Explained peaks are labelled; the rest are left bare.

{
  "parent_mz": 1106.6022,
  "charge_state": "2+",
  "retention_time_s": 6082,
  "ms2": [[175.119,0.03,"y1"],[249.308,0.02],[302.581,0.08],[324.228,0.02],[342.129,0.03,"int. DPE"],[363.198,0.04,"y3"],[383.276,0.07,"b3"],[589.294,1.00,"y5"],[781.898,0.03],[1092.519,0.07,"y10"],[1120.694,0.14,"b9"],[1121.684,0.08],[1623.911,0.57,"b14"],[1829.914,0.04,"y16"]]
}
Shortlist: {"LLRPWLLLDSSTIDPETSR": "90%"}
Mods: none
Formula: C99H162N26O31
Theoretical neutral mass: 2211.1899 Da
Error: -0.0 ppm
Share of listed intensity explained: 90%
Bond coverage: 5 of 18
Source protein: 3-hydroxyisobutyrate dehydrogenase (KK1_017019, A0A151T609)
Protein positions: 137-155
Stretches of unproven order: L1-R3, P4-D9, S10-D14, P15-E16, T17-S18

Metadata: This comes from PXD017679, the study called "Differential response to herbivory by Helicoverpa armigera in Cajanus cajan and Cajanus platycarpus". Sample: Cajanus cajan. Proteins were cut into peptides with trypsin. Instrument = Q Exactive HF.